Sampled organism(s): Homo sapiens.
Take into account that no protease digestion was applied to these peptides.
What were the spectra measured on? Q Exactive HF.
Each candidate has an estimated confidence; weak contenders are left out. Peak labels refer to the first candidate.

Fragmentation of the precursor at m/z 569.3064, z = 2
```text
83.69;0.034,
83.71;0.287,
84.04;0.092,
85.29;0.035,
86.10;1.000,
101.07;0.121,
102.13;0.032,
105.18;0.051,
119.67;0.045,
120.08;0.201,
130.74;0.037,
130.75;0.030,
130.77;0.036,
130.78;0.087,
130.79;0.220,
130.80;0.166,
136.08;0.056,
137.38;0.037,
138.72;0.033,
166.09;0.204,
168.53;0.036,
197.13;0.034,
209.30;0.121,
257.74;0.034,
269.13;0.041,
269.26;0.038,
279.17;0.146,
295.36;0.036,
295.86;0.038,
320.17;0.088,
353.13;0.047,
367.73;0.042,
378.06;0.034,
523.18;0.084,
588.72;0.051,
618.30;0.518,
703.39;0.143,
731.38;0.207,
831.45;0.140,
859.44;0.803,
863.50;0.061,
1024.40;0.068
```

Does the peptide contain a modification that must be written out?
None.

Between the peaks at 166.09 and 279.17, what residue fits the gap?
A gap of 113.08 fits leucine or isoleucine (L/I), residue mass 113.08.

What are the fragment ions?
166.09	y1
279.17	y2
320.17	b2
618.30	b5
731.38	b6
859.44	b7
703.39	a6
831.45	a7
84.04	imm. Q-NH3
86.10	imm. L/I
101.07	imm. Q
120.08	imm. F
136.08	imm. Y

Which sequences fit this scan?
  RYPSNLQLF, high, 99%

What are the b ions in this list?
b2, b5, b6 and b7.

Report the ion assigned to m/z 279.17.
The identity of the m/z 279.17 peak is y2: the last 2 residues (LF), charge 1+.

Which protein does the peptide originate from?
Telomerase protein component 1 (TEP1, Q99973), residues 464 to 472.

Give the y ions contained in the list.
y1 and y2.